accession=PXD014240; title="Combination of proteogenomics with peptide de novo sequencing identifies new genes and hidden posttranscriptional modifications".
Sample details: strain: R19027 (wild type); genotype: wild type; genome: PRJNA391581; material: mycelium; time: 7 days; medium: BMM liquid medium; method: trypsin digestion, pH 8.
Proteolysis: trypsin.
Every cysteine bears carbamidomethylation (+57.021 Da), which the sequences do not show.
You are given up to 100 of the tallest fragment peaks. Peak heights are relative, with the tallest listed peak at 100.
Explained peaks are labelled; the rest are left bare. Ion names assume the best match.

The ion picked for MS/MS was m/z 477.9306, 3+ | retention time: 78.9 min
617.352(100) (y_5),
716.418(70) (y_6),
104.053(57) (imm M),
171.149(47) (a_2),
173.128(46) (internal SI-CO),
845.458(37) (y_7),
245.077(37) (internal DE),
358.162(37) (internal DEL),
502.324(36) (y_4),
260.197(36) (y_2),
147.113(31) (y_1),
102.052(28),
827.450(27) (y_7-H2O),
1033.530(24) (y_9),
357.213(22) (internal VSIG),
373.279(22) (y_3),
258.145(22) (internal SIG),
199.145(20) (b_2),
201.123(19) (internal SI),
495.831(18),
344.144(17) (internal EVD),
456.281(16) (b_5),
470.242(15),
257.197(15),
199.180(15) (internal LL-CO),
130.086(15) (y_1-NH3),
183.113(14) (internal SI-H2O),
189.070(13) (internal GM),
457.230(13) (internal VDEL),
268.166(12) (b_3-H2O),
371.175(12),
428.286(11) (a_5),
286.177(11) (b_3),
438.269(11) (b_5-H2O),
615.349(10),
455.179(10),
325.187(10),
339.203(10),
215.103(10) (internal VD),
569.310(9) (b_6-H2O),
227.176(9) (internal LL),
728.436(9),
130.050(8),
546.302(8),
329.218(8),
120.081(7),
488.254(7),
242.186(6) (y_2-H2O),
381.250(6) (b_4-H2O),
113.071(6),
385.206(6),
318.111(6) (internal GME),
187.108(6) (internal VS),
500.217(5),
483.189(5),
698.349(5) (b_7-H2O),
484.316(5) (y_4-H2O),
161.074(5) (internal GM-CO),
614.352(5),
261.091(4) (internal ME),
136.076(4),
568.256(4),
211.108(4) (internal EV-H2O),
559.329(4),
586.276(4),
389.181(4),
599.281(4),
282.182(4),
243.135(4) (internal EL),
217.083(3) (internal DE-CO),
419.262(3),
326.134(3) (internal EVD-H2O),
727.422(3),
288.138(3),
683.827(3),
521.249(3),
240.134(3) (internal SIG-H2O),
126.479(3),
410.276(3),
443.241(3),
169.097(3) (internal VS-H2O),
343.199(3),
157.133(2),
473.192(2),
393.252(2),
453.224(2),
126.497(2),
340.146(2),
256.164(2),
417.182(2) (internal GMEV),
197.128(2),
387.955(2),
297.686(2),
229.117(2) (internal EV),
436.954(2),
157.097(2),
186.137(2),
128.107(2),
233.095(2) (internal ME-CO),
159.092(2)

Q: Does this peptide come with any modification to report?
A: No, there is none to report.

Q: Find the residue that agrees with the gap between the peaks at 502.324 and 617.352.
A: The difference is 115.028, which corresponds to aspartate (D), residue mass 115.027.

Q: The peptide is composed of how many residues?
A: Residues: 13.

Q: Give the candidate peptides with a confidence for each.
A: VVSIGMEVDELLK
Match probability: 0.99

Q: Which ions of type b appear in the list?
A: b2, b3 and b5.

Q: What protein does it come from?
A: Alanine--tRNA ligase (ALA1, A0A8S8ZG11), residues 834 to 846.

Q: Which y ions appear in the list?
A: y1, y2, y3, y4, y5, y6, y7 and y9.